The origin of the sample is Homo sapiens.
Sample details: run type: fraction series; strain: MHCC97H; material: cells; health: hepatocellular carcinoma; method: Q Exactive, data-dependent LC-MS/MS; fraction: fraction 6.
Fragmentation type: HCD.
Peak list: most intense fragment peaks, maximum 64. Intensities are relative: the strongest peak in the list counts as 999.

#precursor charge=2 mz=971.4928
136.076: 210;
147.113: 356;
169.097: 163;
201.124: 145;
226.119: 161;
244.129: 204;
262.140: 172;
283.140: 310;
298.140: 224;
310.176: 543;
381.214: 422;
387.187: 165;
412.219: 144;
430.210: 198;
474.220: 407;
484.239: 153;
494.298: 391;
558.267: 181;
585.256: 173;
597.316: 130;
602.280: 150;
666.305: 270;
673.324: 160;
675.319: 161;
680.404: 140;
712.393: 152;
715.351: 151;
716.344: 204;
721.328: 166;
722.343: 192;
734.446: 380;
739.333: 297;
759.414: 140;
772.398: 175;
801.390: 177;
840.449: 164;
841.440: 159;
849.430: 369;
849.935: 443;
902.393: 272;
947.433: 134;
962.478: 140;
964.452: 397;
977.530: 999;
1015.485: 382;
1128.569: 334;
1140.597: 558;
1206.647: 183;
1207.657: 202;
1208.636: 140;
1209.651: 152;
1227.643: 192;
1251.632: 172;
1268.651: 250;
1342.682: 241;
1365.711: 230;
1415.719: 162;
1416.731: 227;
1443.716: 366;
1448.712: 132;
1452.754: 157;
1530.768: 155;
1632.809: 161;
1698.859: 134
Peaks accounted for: 136.08 -> imm(Y); 147.11 -> y1; 169.10 -> int(PA); 226.12 -> b2-H2O; 244.13 -> b2; 283.14 -> int(PAN); 298.14 -> int(PAE); 310.18 -> y2; 381.21 -> y3; 387.19 -> int(AESV); 412.22 -> b4; 430.21 -> int(PANF); 474.22 -> b8-NH3++; 484.24 -> int(PAESV); 494.30 -> y4; 558.27 -> b10-NH3++; 673.32 -> b6; 680.40 -> y6; 721.33 -> int(PANFQY); 801.39 -> b7; 849.43 -> y15++; 849.94 -> y15++ isotope; 947.43 -> b8-NH3; 962.48 -> prec-NH3++; 964.45 -> b8; 977.53 -> y9; 1140.60 -> y10; 1251.63 -> y11-NH3; 1268.65 -> y11; 1415.72 -> y12; 1416.73 -> y12 isotope
Best match: KDPANFQYPAESVLAYK at M+1
Posterior probability: 90%
Explained intensity: 57%
Bonds covered: 11 of 16
Protein match: NAD(P)H dehydrogenase [quinone] 1 (NQO1, P15559)
Residues: 61-77
Neutral mass: 1940.971 Da (M+1 peak)
Order not fixed by the main ion series: K1-D2, P3-A4, P9-E11, S12-V13